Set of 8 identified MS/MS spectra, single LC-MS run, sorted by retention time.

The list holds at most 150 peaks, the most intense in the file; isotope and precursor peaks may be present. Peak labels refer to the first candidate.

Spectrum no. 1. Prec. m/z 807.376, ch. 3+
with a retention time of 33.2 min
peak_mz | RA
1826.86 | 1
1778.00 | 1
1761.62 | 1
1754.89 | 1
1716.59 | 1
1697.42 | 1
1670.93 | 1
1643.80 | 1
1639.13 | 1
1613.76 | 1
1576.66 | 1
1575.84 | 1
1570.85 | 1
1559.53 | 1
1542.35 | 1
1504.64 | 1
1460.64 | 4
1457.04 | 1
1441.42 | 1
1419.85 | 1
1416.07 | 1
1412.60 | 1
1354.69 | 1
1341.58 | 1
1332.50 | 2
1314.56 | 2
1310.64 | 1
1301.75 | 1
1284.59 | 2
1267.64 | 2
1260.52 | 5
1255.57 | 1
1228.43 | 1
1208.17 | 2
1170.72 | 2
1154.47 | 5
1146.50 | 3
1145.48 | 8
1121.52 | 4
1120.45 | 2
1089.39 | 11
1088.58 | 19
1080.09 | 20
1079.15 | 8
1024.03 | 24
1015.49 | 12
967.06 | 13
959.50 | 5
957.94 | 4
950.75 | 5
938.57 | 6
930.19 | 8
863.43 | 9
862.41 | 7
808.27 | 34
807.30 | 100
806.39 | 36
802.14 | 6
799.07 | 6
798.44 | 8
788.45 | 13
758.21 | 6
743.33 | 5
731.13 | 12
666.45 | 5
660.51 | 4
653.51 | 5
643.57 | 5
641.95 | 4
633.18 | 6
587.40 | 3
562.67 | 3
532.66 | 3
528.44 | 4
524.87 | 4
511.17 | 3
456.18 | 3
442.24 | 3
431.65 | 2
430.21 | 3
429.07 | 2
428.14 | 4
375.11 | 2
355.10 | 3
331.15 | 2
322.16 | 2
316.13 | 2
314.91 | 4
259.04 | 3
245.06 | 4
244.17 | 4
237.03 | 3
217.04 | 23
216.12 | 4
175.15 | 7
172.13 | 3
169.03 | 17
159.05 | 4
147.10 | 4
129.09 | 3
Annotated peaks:
147.10  y1
159.05  imm(W)
217.04  a2
245.06  b2
641.95  b6-NH3
666.45  y11++
731.13  y12++
788.45  y13++
802.14  y6
930.19  y7
938.57  y15++
957.94  y16-H2O++
967.06  y16++
1024.03  y17++
1088.58  y18++
1154.47  y19++
1260.52  y10
1314.56  y11-NH3
1460.64  y12
1761.62  y14
Candidates:
1) LMENGNWDEANSEKQRLEEK - confident
Calculated mass: 2419.1074 Da
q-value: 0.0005
Precursor neutral mass: 2419.106 Da

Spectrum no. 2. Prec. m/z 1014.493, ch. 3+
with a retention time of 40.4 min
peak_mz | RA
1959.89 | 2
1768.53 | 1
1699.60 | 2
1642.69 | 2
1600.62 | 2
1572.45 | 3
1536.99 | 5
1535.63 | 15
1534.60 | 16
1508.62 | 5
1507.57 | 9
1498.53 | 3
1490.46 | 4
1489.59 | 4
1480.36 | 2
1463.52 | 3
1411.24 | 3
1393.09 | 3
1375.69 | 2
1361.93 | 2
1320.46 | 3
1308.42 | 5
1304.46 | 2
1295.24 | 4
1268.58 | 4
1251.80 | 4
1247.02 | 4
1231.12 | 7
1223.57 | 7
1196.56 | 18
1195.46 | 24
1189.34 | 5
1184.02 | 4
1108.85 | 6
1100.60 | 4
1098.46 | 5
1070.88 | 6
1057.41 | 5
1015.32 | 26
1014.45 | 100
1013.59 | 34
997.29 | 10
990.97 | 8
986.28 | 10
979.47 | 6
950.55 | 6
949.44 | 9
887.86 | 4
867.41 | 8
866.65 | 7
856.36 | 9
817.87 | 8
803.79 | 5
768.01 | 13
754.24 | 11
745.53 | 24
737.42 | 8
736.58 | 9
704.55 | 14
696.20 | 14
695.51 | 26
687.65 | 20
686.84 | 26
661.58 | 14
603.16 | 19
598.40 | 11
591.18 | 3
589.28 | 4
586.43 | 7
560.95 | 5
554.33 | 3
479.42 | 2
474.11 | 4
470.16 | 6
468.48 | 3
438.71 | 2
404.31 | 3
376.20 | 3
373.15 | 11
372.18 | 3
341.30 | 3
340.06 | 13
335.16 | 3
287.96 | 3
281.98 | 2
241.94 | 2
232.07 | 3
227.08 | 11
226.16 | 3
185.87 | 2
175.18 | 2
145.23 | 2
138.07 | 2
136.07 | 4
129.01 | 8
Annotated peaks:
129.01  y1-H2O
340.06  b5++
554.33  b9++
598.40  y12++
661.58  b11++
745.53  y22+++
754.24  b13++
768.01  y15++
817.87  y16++
867.41  b15++
979.47  b8
1098.46  y11
1195.46  y12
1196.56  y12 isotope
1304.46  b11-NH3
1393.09  y26++
1489.59  b13-H2O
1507.57  b13
1508.62  b13 isotope
1534.60  y15
1535.63  y15 isotope
Candidates:
1) QEHQRENGQDVSVPELPSGQTVIGHDGK - probable
Calculated mass: 3040.4599 Da
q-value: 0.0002
Precursor neutral mass: 3040.457 Da

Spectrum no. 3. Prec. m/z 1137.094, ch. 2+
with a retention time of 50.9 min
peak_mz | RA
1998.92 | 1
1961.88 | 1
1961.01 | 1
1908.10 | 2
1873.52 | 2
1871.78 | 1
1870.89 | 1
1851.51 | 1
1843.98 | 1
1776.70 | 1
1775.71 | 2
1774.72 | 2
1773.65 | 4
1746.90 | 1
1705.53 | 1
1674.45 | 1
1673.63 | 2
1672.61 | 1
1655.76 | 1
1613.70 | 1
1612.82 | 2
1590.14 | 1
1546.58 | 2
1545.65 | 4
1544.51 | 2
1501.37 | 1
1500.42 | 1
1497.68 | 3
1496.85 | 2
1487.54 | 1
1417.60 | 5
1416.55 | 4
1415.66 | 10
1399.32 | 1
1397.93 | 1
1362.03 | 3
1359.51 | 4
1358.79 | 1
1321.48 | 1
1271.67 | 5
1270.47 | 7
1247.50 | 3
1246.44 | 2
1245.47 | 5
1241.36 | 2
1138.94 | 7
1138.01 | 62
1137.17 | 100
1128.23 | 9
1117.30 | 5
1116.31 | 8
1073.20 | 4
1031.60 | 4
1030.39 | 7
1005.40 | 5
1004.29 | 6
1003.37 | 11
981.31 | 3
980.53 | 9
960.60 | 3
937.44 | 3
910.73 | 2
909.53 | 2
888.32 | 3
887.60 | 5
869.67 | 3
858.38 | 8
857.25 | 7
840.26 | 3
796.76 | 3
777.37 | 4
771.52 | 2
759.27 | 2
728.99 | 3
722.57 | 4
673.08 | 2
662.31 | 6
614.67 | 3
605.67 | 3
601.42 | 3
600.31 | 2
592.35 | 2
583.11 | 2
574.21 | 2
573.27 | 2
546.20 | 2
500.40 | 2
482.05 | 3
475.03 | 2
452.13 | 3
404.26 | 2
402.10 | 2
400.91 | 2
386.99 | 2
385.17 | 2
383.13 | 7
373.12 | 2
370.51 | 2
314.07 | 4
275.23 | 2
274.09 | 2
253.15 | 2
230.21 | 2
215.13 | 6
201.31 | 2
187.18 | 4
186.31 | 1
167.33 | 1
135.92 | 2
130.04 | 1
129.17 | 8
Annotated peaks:
187.18  a2
215.13  b2
314.07  b3
373.12  a4
383.13  b4-H2O
400.91  b4
404.26  y3
482.05  b5-H2O
500.40  b5
573.27  a6
583.11  b6-H2O
601.42  b6
662.31  y5
759.27  y6-H2O
777.37  y6
840.26  b8-H2O
858.38  b8
887.60  y15++
888.32  y7-H2O
980.53  y17++
1003.37  y8
1004.29  y8 isotope
1030.39  y18++
1116.31  y9
1117.30  y9 isotope
1128.23  parent-H2O++
1245.47  y10
1246.44  y10 isotope
1270.47  b12
1358.79  y11
1415.66  y12
1416.55  y12 isotope
1496.85  b14
1544.51  y13
1655.76  y14-NH3
1672.61  y14
1773.65  y15
1774.72  y15 isotope
1998.92  b18
Candidates:
1) TLVSVTKEGLELPEDEEEKK - confident
Calculated mass: 2272.1686 Da
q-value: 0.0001
Precursor neutral mass: 2272.173 Da

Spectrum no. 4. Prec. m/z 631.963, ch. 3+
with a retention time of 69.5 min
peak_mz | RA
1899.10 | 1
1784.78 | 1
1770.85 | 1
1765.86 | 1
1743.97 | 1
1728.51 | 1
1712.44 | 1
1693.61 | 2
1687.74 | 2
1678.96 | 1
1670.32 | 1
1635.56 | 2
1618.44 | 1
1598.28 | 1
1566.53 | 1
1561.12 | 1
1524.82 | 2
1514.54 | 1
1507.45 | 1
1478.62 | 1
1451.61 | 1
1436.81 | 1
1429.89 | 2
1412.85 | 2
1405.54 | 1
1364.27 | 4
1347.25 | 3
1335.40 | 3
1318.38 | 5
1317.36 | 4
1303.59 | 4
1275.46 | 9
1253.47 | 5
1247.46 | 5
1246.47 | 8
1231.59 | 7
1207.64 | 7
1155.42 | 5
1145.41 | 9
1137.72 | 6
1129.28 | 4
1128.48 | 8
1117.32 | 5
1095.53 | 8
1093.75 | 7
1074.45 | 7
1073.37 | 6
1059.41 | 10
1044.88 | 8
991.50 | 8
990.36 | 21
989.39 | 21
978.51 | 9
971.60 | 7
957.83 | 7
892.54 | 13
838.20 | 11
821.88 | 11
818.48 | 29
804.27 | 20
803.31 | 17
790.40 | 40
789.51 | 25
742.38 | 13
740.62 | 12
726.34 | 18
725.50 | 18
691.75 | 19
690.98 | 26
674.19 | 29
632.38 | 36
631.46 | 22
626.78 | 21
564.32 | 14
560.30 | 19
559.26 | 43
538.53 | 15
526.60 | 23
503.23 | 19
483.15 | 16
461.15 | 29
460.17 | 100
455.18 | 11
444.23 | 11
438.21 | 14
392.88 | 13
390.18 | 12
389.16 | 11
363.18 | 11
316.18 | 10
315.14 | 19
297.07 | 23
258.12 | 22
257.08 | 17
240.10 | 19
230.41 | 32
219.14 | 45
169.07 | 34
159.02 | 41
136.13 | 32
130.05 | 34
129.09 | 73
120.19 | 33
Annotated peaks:
120.19  imm(F)
159.02  imm(W)
169.07  b2-H2O
230.41  y4++
297.07  b3-H2O
315.14  b3
363.18  y3
389.16  b6++
444.23  b7-H2O++
460.17  y4
461.15  y4 isotope
483.15  b4-H2O
559.26  y5
560.30  y5 isotope
674.19  y6
790.40  y12++
803.31  y7
989.39  y8
1073.37  b8-H2O
1074.45  b8-NH3
1117.32  y9
1246.47  y10
1247.46  y10 isotope
1317.36  b10-H2O
1318.38  b10-NH3
1335.40  b10
Candidates:
1) EGQWFEKWEDVPTSR - confident
Calculated mass: 1892.8693 Da
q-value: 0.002
Precursor neutral mass: 1892.867 Da

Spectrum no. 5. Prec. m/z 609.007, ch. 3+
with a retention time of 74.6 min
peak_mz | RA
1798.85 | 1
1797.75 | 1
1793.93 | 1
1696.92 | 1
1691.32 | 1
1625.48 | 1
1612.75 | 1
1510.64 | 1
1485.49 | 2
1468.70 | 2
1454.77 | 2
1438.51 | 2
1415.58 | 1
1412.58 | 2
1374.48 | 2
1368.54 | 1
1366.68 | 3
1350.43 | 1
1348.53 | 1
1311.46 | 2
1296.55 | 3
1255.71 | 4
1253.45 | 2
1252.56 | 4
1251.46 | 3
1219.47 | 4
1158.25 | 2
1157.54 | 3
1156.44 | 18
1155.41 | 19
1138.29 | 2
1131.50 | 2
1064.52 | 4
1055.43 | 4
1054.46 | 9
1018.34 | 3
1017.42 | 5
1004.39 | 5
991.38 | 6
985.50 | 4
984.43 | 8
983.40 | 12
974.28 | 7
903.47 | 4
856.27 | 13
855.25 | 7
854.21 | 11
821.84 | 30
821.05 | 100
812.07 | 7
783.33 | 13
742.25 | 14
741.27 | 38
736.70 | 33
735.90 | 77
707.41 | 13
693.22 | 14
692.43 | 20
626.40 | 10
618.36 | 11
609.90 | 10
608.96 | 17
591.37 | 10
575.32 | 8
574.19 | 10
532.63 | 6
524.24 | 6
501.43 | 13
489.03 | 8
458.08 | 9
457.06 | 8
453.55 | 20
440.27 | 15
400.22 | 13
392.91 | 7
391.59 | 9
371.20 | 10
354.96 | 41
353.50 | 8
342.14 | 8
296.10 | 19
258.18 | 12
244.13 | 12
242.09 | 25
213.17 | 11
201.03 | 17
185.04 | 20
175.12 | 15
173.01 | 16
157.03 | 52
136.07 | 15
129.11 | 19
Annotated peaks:
157.03  y1-H2O
173.01  a2
175.12  y1
201.03  b2
258.18  y4++
296.10  b3-H2O
371.20  y6++
400.22  y3
591.37  b12++
741.27  y6
742.25  y6 isotope
856.27  y16++
983.40  y8
984.43  y8 isotope
1054.46  y9
1055.43  y9 isotope
1155.41  y10
1412.58  y13
Candidates:
1) LSLVSAVTAELPEDKPR - confident
Calculated mass: 1823.9993 Da
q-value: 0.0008
Precursor neutral mass: 1823.999 Da

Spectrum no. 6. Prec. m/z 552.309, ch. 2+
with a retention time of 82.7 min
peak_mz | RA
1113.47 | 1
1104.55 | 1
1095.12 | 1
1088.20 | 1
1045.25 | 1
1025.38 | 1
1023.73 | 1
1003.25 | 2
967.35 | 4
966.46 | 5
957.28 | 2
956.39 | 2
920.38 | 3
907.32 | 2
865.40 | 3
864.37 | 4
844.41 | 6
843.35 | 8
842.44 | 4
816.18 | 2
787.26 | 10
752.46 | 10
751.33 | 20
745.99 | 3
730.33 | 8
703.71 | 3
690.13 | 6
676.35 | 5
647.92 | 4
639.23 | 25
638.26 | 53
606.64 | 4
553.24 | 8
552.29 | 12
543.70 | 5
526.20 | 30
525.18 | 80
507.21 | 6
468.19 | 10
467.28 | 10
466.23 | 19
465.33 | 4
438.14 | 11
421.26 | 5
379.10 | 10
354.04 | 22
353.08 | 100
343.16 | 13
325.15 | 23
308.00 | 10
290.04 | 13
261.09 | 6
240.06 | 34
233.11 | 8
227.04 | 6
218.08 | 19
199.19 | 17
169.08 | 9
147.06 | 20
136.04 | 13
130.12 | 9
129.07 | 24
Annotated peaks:
129.07  y1-H2O
136.04  imm(Y)
147.06  y1
218.08  y2
240.06  b2
325.15  a3
353.08  b3
354.04  b3 isotope
438.14  a4
466.23  b4
468.19  y4
507.21  y5-H2O
525.18  y5
526.20  y5 isotope
638.26  y6
639.23  y6 isotope
751.33  y7
752.46  y7 isotope
864.37  y8
Candidates:
1) [-17.0265]-QQLLIGSYAK - confident
Calculated mass: 1102.6023 Da
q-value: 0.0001
Precursor neutral mass: 1102.603 Da

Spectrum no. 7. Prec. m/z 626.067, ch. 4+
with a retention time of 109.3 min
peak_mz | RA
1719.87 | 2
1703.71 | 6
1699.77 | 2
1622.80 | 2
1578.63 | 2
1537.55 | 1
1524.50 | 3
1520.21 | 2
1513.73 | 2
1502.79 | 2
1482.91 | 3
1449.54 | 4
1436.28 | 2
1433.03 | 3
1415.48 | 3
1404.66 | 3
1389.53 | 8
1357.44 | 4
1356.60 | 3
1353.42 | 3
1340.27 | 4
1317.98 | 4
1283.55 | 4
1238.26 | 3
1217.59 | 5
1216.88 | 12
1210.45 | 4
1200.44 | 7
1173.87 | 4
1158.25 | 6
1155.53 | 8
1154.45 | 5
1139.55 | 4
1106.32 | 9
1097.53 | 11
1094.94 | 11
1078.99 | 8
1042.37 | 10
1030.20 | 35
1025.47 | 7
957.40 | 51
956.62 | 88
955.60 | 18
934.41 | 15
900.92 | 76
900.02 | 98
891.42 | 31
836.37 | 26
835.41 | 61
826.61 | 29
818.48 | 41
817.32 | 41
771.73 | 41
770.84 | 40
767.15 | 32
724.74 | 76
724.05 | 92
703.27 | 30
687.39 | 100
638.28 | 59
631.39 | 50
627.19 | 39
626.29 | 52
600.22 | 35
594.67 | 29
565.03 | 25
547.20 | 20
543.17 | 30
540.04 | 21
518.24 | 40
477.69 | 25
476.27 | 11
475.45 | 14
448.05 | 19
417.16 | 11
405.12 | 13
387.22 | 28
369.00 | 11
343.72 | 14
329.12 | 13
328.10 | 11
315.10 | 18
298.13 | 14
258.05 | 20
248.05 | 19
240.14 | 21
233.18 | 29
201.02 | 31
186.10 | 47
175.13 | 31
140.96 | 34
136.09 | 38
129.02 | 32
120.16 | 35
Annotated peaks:
120.16  imm(F)
175.13  y1
186.10  b3
315.10  b4
387.22  y3
477.69  y8++
518.24  y4
631.39  y5
638.28  y16+++
687.39  y17+++
703.27  b7
770.84  y13++
817.32  y7
826.61  y14-H2O++
835.41  y14++
900.02  y15++
956.62  y16++
1030.20  y17++
1154.45  y10
Candidates:
1) GGAEQFLEETERSLHDAIMIVR - confident
Calculated mass: 2500.2380 Da
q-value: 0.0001
Precursor neutral mass: 2500.239 Da

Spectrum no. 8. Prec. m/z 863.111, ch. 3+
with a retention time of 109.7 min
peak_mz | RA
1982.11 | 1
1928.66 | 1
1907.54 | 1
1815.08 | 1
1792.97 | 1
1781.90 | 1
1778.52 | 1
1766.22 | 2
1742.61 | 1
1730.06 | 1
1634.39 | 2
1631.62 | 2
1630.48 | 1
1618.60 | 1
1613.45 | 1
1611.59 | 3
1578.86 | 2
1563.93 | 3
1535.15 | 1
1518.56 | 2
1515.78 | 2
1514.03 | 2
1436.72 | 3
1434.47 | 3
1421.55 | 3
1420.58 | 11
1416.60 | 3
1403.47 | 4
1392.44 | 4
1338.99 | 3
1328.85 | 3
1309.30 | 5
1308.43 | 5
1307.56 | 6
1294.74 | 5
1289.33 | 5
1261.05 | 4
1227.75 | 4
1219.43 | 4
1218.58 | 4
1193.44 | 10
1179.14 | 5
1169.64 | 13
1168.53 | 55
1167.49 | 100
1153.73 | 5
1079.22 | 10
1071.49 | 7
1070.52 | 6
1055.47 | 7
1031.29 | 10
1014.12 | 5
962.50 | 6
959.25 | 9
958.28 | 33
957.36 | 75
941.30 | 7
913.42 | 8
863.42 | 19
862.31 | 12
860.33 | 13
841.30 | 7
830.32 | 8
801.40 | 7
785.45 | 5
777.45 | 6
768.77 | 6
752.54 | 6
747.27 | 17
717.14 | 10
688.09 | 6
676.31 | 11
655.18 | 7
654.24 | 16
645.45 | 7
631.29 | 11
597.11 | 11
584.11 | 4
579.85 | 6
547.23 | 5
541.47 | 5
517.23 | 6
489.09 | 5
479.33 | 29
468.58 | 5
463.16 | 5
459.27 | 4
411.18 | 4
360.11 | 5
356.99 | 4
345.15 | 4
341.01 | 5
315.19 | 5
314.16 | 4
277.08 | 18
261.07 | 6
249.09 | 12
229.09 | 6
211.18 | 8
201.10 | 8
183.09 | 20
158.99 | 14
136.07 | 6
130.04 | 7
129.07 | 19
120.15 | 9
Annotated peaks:
120.15  imm(F)
158.99  imm(W)
229.09  y2-NH3
249.09  a2
277.08  b2
463.16  b3
479.33  y9++
547.23  y5
584.11  y11++
597.11  b9++
654.24  b10++
676.31  y6
688.09  b5
747.27  y7
860.33  y8
957.36  y9
958.28  y9 isotope
1055.47  b18-H2O++
1070.52  y10
1079.22  b8
1167.49  y11
1168.53  y11 isotope
1193.44  b9
1307.56  b10
1308.43  b10 isotope
1403.47  b11-NH3
1420.58  b11
1421.55  b11 isotope
Candidates:
1) FEWKPDFENNLPLPLAESTIAR - confident
Calculated mass: 2586.3118 Da
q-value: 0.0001
Precursor neutral mass: 2586.311 Da

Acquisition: Sample organism: Xenopus laevis. Experimental condition: material: egg extract; extract: biotinylated H3.3 N-terminal tail peptide pull-down, streptavidin beads. The sample was digested using trypsin. Recorded with HCD fragmentation (instrument: Orbitrap Fusion). Expect fragment mass errors of up to 0.5 m/z.